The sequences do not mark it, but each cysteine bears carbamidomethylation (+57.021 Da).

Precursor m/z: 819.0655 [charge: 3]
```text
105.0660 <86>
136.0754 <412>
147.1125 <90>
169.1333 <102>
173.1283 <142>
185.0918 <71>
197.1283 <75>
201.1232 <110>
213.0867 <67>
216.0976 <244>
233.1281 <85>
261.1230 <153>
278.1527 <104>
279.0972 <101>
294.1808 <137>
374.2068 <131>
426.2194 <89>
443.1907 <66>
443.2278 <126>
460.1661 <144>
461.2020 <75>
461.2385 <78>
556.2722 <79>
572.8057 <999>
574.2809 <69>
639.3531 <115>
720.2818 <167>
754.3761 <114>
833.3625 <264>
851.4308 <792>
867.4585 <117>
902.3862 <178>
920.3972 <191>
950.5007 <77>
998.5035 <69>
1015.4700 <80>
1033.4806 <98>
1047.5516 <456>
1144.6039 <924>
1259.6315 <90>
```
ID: SQEDPYLSIYDPPVPDFTIMK [0.99]
Chemical formula: C113H167N23O36S; Calculated monoisotopic mass: 2454.1665 Da; Error: +3.3 ppm; Bonds covered: 15 of 20; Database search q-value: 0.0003; Protein match: Mannose-6-phosphate isomerase (MPI, P34949); Location: 329-349; Organism: Homo sapiens
Fragment annotation:
```text
105.0660 <86> unknown
136.0754 <412> Imm-Y
147.1125 <90> y1
169.1333 <102> int(PV-CO)
173.1283 <142> int(LS-CO)
185.0918 <71> int(DP-CO)
197.1283 <75> int(PV)
201.1232 <110> int(LS)
213.0867 <67> int(DP)
216.0976 <244> b2
233.1281 <85> unknown
261.1230 <153> y2-NH3
278.1527 <104> y2
279.0972 <101> int(YD)
294.1808 <137> int(PPV)
374.2068 <131> y3-NH3
426.2194 <89> y7²⁺
443.1907 <66> unknown
443.2278 <126> unknown
460.1661 <144> b4
461.2020 <75> int(PDFT)
461.2385 <78> int(PYLS)
556.2722 <79> int(PVPDF)
572.8057 <999> y10²⁺
574.2809 <69> unknown
639.3531 <115> y5
720.2818 <167> b6
754.3761 <114> y6
833.3625 <264> b7
851.4308 <792> y7
867.4585 <117> unknown
902.3862 <178> b8-H2O
920.3972 <191> b8
950.5007 <77> y8
998.5035 <69> y17²⁺
1015.4700 <80> b9-H2O
1033.4806 <98> b9
1047.5516 <456> y9
1144.6039 <924> y10
1259.6315 <90> y11
```

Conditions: Source organism: Homo sapiens. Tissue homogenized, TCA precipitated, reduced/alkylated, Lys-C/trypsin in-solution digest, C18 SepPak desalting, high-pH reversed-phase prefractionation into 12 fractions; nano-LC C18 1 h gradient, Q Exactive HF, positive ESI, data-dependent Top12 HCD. Recorded for this sample: material: right atrium biopsy; clinical group: mitral valve regurgitation; fraction: 8. Proteolytic enzyme: trypsin. Fragmentation by HCD.